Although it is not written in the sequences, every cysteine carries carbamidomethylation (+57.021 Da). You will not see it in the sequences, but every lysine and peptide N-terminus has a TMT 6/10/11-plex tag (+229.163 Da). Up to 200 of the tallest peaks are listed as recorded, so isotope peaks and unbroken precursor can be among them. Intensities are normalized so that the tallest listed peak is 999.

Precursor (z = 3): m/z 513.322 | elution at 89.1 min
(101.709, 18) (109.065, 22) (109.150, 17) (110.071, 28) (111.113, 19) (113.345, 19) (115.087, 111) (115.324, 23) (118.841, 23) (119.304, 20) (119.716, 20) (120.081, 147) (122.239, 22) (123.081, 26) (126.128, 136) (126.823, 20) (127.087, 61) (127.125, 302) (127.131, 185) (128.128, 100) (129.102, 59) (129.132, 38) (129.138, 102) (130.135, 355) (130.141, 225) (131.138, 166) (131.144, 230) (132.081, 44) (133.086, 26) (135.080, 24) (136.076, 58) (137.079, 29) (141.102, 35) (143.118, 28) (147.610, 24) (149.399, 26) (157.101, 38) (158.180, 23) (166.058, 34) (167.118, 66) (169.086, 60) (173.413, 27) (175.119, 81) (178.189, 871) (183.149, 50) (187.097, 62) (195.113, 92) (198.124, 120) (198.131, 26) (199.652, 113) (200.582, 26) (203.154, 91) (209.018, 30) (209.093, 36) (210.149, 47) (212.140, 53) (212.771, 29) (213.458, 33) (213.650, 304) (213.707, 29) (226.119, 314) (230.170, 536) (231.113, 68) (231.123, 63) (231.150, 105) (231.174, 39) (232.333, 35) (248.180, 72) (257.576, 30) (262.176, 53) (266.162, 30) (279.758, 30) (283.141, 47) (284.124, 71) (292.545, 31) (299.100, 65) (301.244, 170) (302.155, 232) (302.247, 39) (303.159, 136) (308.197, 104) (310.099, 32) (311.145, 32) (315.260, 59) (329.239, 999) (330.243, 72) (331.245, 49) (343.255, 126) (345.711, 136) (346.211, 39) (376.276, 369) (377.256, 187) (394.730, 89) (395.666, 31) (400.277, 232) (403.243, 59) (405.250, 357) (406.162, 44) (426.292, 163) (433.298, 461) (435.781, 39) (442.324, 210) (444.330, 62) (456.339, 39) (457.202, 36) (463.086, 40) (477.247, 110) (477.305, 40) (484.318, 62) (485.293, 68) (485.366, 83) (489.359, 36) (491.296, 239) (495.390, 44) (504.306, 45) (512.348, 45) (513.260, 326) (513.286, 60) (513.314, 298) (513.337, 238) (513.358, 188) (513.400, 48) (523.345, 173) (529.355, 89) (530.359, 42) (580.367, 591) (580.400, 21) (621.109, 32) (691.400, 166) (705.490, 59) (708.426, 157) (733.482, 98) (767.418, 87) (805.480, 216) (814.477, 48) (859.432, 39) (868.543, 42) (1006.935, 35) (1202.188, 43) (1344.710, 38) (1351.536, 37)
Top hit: VPPPLPQFGK
Match confidence: 99%
PTMs: only the fixed ones | Calculated monoisotopic mass: 1536.9434 Da | Backbone bonds with an ion: 8 of 9 | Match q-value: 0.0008 | Protein match: Creatine kinase S-type, mitochondrial (CKMT2, P17540) | Taxon: Homo sapiens | Residues whose order the peaks leave open: P4-L5
What each peak is: b1 329.24, y3 580.37, whole tag 230.17, y2 433.30, y1 376.28, internal PPPL 405.25, reporter ion 130.14, reporter ion 127.13, reporter ion 131.14, reporter ion 130.14, y5 805.48, reporter ion 127.13, b3 523.35, a1 301.24, y4-NH3 691.40, reporter ion 131.14, b2 426.29, y4 708.43, Imm-F 120.08, reporter ion 126.13, internal PPL 308.20, reporter ion 129.14, reporter ion 128.13, b5 733.48, y5-NH3^2 394.73, b1+i 330.24, y5^2 403.24, a5 705.49, a1+i 302.25, reporter ion 129.13

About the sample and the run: The sample was prepared from Homo sapiens. Protease: trypsin. Peptides were fragmented with HCD and the spectra were recorded on Q Exactive.